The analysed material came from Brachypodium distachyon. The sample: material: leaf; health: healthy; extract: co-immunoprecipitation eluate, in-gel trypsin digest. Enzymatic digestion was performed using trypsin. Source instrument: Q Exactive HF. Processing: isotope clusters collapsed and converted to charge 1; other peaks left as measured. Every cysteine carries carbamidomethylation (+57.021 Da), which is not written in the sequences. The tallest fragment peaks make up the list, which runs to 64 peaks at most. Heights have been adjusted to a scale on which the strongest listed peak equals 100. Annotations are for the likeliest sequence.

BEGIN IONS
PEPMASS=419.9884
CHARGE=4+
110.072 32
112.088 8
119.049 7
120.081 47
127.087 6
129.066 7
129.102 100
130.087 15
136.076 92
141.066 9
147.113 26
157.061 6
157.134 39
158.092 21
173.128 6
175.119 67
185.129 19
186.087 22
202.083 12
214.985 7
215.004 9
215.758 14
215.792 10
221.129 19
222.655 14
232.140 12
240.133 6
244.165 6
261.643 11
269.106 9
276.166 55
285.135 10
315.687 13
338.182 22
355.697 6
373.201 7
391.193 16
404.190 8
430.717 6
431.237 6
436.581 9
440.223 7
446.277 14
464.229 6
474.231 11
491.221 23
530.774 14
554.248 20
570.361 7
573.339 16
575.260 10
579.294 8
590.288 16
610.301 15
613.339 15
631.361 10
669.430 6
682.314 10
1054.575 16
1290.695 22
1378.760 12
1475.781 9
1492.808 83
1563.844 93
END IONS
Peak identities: y_1 +R 175.119 | y_3(2+) +IR 222.655 | y_5(2+) +GE 315.687 | y_10 1054.575 | y_12(3+) +PR 436.581 | y_13 +A 1378.760 | y_14 +N 1492.808 | y_15 +A 1563.844 | b_2 +LA 185.129 | y_1-17 158.092 | y_5-17 613.339 | y_12-17 1290.695 | y_14-17 1475.781 | a_2 157.134 | immonium R-17 112.088
Proposed peptide: LANAPRPGGNVGEIRR (0.99)
Mods: none
Elemental formula: C70H121N27O21
Precursor mass error: +0.9 ppm
Explained intensity: 35%
Cleavages seen: 8 of 15
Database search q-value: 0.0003
Protein's organism: Brachypodium distachyon
Observed mass: 1675.924 Da